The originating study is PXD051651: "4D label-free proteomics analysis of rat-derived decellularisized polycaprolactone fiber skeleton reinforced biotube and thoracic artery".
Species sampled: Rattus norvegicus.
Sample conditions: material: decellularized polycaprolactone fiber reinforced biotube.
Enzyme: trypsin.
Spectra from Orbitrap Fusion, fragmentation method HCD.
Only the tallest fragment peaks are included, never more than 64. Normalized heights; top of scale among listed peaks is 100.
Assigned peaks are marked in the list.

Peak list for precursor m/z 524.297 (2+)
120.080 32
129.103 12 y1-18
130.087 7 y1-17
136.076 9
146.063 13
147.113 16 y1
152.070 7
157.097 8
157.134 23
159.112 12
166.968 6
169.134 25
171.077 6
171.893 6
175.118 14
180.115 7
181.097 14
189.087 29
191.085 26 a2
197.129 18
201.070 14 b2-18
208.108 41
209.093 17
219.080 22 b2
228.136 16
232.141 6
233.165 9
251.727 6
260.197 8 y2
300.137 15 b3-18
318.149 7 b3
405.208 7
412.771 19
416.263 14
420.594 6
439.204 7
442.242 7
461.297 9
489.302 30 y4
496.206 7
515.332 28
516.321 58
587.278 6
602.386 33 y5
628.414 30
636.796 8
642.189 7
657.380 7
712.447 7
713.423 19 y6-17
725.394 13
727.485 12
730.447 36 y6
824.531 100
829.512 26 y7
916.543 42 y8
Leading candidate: MSVQLTQLK
How sure: confident
Formula: C45H82N12O14S
Calculated mass: 1046.5794 Da
Species: Rattus norvegicus
Stretches of unproven order: T6-Q7